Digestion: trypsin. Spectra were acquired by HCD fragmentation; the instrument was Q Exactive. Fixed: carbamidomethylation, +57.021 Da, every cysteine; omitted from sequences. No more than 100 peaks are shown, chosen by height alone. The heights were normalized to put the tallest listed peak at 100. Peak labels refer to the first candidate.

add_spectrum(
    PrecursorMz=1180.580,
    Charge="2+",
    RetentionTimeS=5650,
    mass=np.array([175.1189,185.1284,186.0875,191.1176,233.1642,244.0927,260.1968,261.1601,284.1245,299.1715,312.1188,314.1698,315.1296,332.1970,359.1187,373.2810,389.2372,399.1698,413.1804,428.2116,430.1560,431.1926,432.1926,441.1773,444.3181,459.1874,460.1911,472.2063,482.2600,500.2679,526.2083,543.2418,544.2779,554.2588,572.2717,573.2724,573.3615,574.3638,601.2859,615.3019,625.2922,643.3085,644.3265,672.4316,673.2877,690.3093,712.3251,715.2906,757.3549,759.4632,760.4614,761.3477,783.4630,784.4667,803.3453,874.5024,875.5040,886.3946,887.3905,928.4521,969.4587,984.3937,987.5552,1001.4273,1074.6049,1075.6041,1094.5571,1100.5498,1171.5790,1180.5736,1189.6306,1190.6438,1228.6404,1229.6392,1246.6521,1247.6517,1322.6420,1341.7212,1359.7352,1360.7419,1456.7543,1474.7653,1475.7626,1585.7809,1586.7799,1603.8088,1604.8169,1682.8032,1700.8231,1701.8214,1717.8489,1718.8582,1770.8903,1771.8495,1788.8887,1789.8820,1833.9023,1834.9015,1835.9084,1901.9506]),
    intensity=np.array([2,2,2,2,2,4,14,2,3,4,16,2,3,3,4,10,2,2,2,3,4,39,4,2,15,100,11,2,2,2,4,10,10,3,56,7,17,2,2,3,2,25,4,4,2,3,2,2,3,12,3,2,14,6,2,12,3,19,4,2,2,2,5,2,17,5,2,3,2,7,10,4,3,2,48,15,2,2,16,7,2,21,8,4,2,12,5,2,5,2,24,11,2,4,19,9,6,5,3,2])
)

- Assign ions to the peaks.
  260.1968 y2 +IK, 373.2810 y3 +L, 444.3181 y4 +A, 573.3615 y5 +E, 672.4316 y6 +V, 759.4632 y7 +S, 1074.6049 y10 +SLD, 1189.6306 y11 +D, 1246.6521 y12 +G, 1359.7352 y13 +L, 1474.7653 y14 +D, 1603.8088 y15 +E, 1717.8489 y16 +N, 1788.8887 y17 +A, 312.1188 b3 +[-17.0265]-QEA, 459.1874 b4 +F, 572.2717 b5 +L, 643.3085 b6 +A, 757.3549 b7 +N, 886.3946 b8 +E, 1001.4273 b9 +D, 1228.6404 y12-H2O, 1341.7212 y13-H2O, 1456.7543 y14-H2O, 1700.8231 y16-NH3, 1770.8903 y17-H2O, 1771.8495 y17-NH3, 441.1773 b4-H2O, 554.2588 b5-H2O, 625.2922 b6-H2O, 984.3937 b9-NH3, 284.1245 a3, 431.1926 a4, 544.2779 a5, 1171.5790 prec-H2O(2+), 1180.5736 prec(2+), 185.1284 internal LA, 186.0875 internal AN, 233.1642 internal FL-CO, 244.0927 internal NE, 261.1601 internal FL, 299.1715 internal LAN, 314.1698 internal EAL, 315.1296 internal ANE, 332.1970 internal AFL, 359.1187 internal NED, 428.2116 internal LANE, 430.1560 internal ANED, 472.2063 internal NEDL, 432.1926 a4+i, 460.1911 b4+i, 573.2724 b5+i, 574.3638 y5+i, 760.4614 y7+i, 887.3905 b8+i, 1075.6041 y10+i, 1190.6438 y11+i, 1229.6392 y12-H2O+i, 1247.6517 y12+i, 1360.7419 y13+i, 1475.7626 y14+i, 1604.8169 y15+i, 1701.8214 y16-NH3+i, 1718.8582 y16+i, 1789.8820 y17+i

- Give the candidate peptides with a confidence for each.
  [-17.0265]-QEAFLANEDLGDSLDSVEALIK
Est. probability: 0.99
Alternatives: -

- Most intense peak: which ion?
  The m/z 459.1874 peak is b4, meaning the first 4 residues (QEAF), charge 1+.

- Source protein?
  Spectrin alpha chain (PSYICH_LOCUS6512, A0A9P0G8J2), residues 490 to 511.